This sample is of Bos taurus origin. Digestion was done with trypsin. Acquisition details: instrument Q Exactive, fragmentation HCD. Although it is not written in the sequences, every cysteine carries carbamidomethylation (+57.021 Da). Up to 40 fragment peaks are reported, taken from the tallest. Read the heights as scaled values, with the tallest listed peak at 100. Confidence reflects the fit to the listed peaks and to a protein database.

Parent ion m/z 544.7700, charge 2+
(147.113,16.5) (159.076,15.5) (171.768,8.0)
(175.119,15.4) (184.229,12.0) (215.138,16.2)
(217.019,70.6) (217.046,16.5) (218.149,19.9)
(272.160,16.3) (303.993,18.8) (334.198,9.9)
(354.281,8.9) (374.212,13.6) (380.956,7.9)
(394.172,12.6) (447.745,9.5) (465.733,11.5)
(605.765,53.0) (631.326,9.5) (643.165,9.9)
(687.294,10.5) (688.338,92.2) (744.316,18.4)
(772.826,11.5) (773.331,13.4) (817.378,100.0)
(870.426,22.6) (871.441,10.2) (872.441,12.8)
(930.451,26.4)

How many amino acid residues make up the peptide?
Residues: 10.

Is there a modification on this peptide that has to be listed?
No modification to report.

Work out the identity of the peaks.
y1 +R: 175.119
y3 +AQ: 374.212
y6 +GEQ: 688.338
y7 +E: 817.378
y8 +I: 930.451
y8²⁺: 465.733
b2 +SA: 159.076
b3 +I: 272.160

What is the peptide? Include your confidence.
1. SAIEGEQAQR - 0.99

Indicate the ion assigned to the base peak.
At m/z 817.378: y7, corresponding to the last 7 residues (EGEQAQR), charge 1+.

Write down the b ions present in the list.
b2 and b3.

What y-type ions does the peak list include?
y1, y3, y6, y7 and y8.

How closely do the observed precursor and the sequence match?
The calculated m/z comes out at 544.7702, for an error of -0.3 ppm.